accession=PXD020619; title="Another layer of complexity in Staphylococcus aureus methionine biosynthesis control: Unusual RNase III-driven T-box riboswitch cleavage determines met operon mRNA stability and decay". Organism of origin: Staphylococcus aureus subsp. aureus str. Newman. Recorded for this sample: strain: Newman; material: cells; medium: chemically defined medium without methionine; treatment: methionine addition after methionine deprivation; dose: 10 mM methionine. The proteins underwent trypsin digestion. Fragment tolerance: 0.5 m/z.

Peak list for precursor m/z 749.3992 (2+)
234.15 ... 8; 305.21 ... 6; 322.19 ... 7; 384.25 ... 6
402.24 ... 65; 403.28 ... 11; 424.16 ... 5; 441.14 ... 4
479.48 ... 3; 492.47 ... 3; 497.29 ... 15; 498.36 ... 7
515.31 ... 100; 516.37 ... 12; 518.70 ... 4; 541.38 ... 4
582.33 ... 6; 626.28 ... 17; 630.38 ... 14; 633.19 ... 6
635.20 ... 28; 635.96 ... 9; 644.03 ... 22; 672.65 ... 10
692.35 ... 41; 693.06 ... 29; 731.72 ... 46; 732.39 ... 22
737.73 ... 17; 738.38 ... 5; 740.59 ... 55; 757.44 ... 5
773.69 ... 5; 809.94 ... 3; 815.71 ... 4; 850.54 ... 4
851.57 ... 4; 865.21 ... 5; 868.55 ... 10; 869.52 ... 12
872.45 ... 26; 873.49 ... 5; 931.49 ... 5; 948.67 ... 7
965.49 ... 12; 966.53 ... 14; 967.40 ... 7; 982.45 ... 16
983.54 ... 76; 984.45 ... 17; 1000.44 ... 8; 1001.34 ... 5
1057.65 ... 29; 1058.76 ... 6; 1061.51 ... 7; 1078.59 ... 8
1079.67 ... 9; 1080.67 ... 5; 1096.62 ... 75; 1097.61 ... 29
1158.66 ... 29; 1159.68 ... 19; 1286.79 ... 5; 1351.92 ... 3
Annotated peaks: y2 +SK at 234.15 | y3 +A at 305.21 | y4 +P at 402.24 | y5 +I at 515.31 | y6 +D at 630.38 | y8 +EI at 872.45 | y9 +K at 1000.44 | y10 +G at 1057.65 | y11 +T at 1158.66 | y12 +Q at 1286.79 | y12^2 at 644.03 | y13^2 +P at 692.35 | b4 at 441.14 | b6 +GK at 626.28 | b8 +EI at 868.55 | b9 +D at 983.54 | b10 +I at 1096.62 | y4-H2O at 384.25 | y5-H2O at 497.29 | b3-H2O at 322.19 | b4-NH3 at 424.16 | b7-NH3 at 738.38 | b8-H2O at 850.54 | b9-H2O at 965.49 | b9-NH3 at 966.53 | b10-H2O at 1078.59 | precursor-H2O^2 at 740.59 | y4+i at 403.28 | y5+i at 516.37 | y8+i at 873.49 | b9-NH3+i at 967.40 | b9+i at 984.45 | y9+i at 1001.34 | y10+i at 1058.76 | b10+i at 1097.61 | y11+i at 1159.68
First choice: NPQTGKEIDIPASK
Probability: 99%
Modified residues: none | Formula: C64H108N18O23 | Bond coverage: 11 of 13 | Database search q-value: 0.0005 | Protein's organism: Staphylococcus aureus | Order taken from the database: E7-I8, S13-K14